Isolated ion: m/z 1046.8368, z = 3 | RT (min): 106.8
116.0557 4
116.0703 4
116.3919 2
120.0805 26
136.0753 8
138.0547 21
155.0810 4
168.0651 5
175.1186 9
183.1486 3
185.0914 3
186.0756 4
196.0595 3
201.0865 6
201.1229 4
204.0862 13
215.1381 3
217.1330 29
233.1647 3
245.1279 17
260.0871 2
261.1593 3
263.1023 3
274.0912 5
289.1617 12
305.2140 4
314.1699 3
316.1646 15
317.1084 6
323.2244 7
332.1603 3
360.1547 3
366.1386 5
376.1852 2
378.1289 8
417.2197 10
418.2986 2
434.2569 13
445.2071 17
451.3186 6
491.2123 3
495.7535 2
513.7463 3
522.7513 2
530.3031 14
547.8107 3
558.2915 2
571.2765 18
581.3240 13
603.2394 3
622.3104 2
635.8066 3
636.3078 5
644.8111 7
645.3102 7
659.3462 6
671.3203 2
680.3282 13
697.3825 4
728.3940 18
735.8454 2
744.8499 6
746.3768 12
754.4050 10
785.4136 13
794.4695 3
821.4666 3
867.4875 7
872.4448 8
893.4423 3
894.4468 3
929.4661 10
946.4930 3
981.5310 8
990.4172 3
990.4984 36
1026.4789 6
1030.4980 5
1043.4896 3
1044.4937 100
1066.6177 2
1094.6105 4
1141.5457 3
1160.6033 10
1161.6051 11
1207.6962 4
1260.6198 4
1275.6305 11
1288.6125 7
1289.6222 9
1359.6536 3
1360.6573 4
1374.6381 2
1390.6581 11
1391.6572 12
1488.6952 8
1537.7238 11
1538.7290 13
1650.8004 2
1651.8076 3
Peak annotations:
175.1186,y1 +R
289.1617,y2 +N
417.2197,y3 +Q
530.3031,y4 +L
659.3462,y5 +E
746.3768,y6 +S
893.4423,y7 +F
990.4984,y8 +P
495.7535,y8 2+
1160.6033,y10 +LG
1275.6305,y11 +D
1390.6581,y12 +D
1537.7238,y13 +F
1650.8004,y14 +L
434.2569,b1 +[TMTpro]-E
581.3240,b2 +F
728.3940,b3 +F
785.4136,b4 +G
872.4448,b5 +S
929.4661,b6 +G
1044.4937,b7 +D
1141.5457,b8 +P
1288.6125,b9 +F
1359.6536,b10 +A
1488.6952,b11 +E
1030.4980,y9-NH3
1026.4789,b7-H2O
1260.6198,a9
155.0810,int(GP)
201.0865,int(AE)
217.1330,int(PF-CO)
233.1647,int(LF-CO)
245.1279,int(PF)
260.0871,int(SGD)
261.1593,int(LF)
263.1023,int(FD)
314.1699,int(AEL)
316.1646,int(PFA)
317.1084,int(GSGD)
332.1603,int(PFS)
360.1547,int(DPF)
376.1852,int(LFD)
378.1289,int(FDD)
445.2071,int(PFAE)
491.2123,int(LFDD)
558.2915,int(PFAEL)
120.0805,Imm-F
305.2140,cleaved tag
894.4468,y7 M+1
1161.6051,y10 M+1
1289.6222,b9 M+1
1360.6573,b10 M+1
1391.6572,y12 M+1
1538.7290,y13 M+1
1651.8076,y14 M+1
Suggested sequence: [TMTpro]-EFFGSGDPFAELFDDLGPFSELQNR, firm, 99%
Chemical formula: C138[13C]7H205N31[15N]2O45; Calculated monoisotopic mass: 3137.4943 Da; Backbone bonds with an ion: 23 of 24; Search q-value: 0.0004; Protein match: DnaJ homolog subfamily B member 2 (DNAJB2, P25686); Observed mass: 3137.489 Da; Order taken from the database: L16-G17

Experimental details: This one is from Homo sapiens. Digestion was done with trypsin. MS instrument: Orbitrap Exploris 480 | fragmentation: HCD.